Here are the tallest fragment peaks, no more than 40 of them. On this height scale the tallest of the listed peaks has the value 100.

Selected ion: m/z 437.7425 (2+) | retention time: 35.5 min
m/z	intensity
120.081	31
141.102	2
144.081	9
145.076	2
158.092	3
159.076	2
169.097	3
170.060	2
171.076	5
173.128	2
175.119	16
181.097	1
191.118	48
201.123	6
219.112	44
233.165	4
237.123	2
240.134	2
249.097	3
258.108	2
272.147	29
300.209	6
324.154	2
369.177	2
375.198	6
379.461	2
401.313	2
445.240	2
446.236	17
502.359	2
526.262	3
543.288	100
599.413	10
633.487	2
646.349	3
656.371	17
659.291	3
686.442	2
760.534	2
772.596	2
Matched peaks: 120.081 imm F, 141.102 internal PA-CO, 158.092 y1-NH3, 169.097 internal PA, 175.119 y1, 191.118 a2, 219.112 b2, 240.134 internal PAA, 272.147 y5^2, 369.177 internal PAAE, 375.198 y3, 446.236 y4, 526.262 y5-NH3, 543.288 y5, 656.371 y6
Best hit: AFLPAAER (confidence 0.99)
Modifications: none
Bond coverage: 5 of 7
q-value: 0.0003
Protein: 1,4-alpha-glucan branching enzyme GlgB (glgB, A0A2K8U232)
Location: 43-50
Organism: Candidatus Thiodictyon
Precursor neutral mass: 873.470 Da
Residues the ladder does not order: A1-F2, A6-E7

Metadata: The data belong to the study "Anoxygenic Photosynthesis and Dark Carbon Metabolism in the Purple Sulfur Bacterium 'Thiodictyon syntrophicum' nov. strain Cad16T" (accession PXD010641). The sample is from Candidatus Thiodictyon syntrophicum str. Cad16. Sample conditions: strain: Cad16T; genome: GCA_002813775.1; material: cells from in situ dialysis bag culture; medium: autotrophic Pfennig's medium II; setting: Lake Cadagno chemocline, in situ. Digestion enzyme: trypsin. Mass spectrometer: Q Exactive. Fragmentation method: HCD.